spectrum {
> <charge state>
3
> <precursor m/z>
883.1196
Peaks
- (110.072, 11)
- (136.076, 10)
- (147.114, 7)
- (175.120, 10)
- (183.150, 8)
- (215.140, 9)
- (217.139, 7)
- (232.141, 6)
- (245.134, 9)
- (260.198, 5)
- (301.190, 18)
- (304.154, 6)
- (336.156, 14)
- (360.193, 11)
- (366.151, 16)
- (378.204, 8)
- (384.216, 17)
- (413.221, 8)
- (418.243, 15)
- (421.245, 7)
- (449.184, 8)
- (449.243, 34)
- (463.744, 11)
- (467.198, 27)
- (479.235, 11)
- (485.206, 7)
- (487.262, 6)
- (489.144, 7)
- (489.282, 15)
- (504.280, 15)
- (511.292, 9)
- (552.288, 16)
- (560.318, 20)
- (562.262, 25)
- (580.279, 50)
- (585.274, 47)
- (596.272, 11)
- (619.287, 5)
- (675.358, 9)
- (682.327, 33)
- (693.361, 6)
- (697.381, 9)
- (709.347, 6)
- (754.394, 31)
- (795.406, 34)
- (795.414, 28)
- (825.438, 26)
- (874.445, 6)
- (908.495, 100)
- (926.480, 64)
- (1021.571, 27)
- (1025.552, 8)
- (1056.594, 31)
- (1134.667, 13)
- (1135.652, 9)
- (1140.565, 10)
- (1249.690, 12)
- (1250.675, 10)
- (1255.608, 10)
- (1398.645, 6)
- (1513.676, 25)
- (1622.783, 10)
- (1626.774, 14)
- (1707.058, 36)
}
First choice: ARGDANPILLIDE(me)DDVTAGHAASVGR
Confidence: 80%
Alternative assignments: ARGDANPILLIDED(me)DVTAGHAASVGR (confidence 5%); another sequence or form (confidence 15%)
The site of the modification is ambiguous.
Protein's organism: Bacillus subtilis
Precursor neutral mass: 2646.337 Da
Matched peaks for the first candidate: 175.120: y1 | 232.141: y2 | 418.243: y4 | 489.282: y5 | 560.318: y6 | 697.381: y7 | 754.394: y8 | 825.438: y9 | 413.221: y9^2 | 926.480: y10 | 463.744: y10^2 | 1025.552: y11 | 1140.565: y12 | 1255.608: y13 | 1398.645: y14 | 1513.676: y15 | 1626.774: y16 | 585.274: b6 | 682.327: b7 | 795.414: b8 | 908.495: b9 | 1021.571: b10 | 511.292: b10^2 | 1134.667: b11 | 1249.690: b12 | 1622.783: b15 | 504.280: y11-18^2 | 489.144: internal DE(me)DD | 110.072: immonium H

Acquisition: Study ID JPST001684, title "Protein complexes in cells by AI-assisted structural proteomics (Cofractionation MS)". Species: Bacillus subtilis subsp. subtilis str. 168. Sample conditions: strain: 168. Peptides were generated by digestion with trypsin. Note that the instrument was Q Exactive.